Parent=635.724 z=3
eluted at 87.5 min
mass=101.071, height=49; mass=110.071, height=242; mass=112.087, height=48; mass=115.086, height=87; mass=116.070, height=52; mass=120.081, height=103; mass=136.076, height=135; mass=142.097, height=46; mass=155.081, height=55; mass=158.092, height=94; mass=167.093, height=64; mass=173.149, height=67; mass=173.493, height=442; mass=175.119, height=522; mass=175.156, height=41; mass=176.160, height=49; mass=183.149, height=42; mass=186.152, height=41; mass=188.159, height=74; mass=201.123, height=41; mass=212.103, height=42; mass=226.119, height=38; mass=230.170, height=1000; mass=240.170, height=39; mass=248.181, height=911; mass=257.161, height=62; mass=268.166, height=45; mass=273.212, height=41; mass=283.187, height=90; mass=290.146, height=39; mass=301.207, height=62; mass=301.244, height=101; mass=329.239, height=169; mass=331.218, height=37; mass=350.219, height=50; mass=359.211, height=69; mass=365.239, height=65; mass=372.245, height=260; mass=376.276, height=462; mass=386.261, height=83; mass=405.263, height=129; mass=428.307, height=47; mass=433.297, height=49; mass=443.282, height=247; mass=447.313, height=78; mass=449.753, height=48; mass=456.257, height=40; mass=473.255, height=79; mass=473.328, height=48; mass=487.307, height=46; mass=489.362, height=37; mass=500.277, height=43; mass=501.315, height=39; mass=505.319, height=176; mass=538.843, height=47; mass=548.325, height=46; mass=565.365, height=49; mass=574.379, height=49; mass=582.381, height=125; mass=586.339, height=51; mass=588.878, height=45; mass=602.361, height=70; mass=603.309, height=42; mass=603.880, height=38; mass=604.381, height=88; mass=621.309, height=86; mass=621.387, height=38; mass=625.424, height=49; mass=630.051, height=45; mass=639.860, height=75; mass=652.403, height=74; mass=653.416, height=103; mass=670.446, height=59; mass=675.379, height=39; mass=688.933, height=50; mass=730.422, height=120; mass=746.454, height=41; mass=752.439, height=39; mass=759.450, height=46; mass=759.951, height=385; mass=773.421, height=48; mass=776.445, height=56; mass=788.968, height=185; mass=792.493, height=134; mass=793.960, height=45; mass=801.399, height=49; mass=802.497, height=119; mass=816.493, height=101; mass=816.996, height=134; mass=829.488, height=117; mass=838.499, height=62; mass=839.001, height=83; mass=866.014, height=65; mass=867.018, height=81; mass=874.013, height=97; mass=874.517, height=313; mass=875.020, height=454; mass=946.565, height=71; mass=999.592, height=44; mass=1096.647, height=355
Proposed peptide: [TMT6plex]-VGGPLRPGIVQTGGIVR
ID confidence: 99%
Mods: a TMT 6/10/11-plex tag on the N-terminus | Calculated mass: 1904.1523 Da | Share of listed intensity explained: 40% | Cleavages seen: 13 of 16 | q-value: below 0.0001 | Measured neutral mass: 1904.150 Da
Fragment matches: 101.071 imm(Q) | 112.087 imm(R-NH3) | 158.092 y1-NH3 | 175.119 y1 | 212.103 int. GGP | 230.170 cleaved tag | 257.161 y2-NH3 | 268.166 int. GPL | 301.244 a1 | 329.239 b1 | 386.261 b2 | 405.263 b6++ | 443.282 b3 | 501.315 y5 | 538.843 b9++ | 602.361 y6 | 625.424 a5 | 630.051 precursor-NH3+++ | 652.403 b11++ | 653.416 b5 | 730.422 y7 | 759.951 b14++ | 788.968 y16++ | 792.493 b6-NH3 | 816.493 b15++ | 816.996 b15++ M+1 | 829.488 y8 | 946.565 b8-NH3 | 999.592 y10 | 1096.647 y11

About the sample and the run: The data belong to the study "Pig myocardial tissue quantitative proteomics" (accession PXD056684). Derived from Sus scrofa domesticus. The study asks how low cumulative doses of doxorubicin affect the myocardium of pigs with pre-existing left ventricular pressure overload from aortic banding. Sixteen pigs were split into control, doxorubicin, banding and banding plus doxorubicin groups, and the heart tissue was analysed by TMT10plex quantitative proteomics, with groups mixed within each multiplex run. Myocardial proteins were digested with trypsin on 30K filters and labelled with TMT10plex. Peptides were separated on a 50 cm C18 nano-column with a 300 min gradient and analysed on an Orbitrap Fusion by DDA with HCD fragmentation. Sample details: strain: Large White; material: myocardial tissue. Enzymatic digestion was performed using trypsin. Spectra were acquired by HCD fragmentation; the instrument was Orbitrap Fusion.